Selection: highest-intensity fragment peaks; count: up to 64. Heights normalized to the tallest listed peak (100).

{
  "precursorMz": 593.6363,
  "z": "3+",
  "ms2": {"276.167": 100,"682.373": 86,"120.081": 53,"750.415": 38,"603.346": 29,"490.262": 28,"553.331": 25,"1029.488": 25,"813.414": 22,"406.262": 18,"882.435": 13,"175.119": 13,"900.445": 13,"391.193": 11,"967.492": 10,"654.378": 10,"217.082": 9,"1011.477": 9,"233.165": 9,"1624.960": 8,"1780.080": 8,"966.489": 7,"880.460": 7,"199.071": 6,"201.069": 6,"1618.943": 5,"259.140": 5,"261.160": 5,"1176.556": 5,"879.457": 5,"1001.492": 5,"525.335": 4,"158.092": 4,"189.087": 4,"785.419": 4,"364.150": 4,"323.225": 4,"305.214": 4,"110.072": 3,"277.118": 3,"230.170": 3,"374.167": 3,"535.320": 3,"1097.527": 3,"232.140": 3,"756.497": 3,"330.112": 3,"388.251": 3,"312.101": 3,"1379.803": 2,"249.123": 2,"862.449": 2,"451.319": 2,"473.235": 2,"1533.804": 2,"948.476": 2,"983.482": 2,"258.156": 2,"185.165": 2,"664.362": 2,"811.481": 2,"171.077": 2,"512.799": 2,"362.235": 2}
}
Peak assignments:
imm F: 120.081
y1-NH3: 158.092
y1: 175.119
int. SE-CO: 189.087
int. SE-H2O: 199.071
int. SE: 217.082
int. FI-CO: 233.165
int. FE-CO: 249.123
y2-H2O: 258.156
y2-NH3: 259.140
int. FI: 261.160
y2: 276.167
int. FE: 277.118
whole tag: 305.214
int. SEF: 364.150
y3-NH3: 374.167
y3: 391.193
b1: 406.262
y4-NH3: 473.235
y4: 490.262
a2: 525.335
b2-H2O: 535.320
b2: 553.331
y5: 603.346
a3: 654.378
b3-H2O: 664.362
b3: 682.373
y6: 750.415
a4: 785.419
b4: 813.414
y7: 879.457
b5-H2O: 882.435
b5: 900.445
y8-H2O: 948.476
y8: 966.489
a6: 1001.492
b6-H2O: 1011.477
b6: 1029.488
y9: 1097.527
b7: 1176.556
Leading candidate: (+304.21)-TFEMSEFIVDTR (prob. 99%)
Mods: a TMTpro tag on the N-terminus
Mass error: -0.6 ppm
Explained intensity: 87%
Bonds covered: 11 of 11
Source protein: Filamin-C (FLNC, A0A9F5IMK9)
Residues whose order the peaks leave open: none

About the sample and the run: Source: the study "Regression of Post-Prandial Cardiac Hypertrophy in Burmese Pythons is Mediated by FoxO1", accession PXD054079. The sample analysed here came from Python bivittatus. The sample: material: heart ventricle tissue; mixed: pooled feeding timepoints (TMT multiplex). Protease used: trypsin. Mass spectrometer used: Q Exactive HF-X. Fragments with a clear isotope pattern were recalculated as singly charged ions.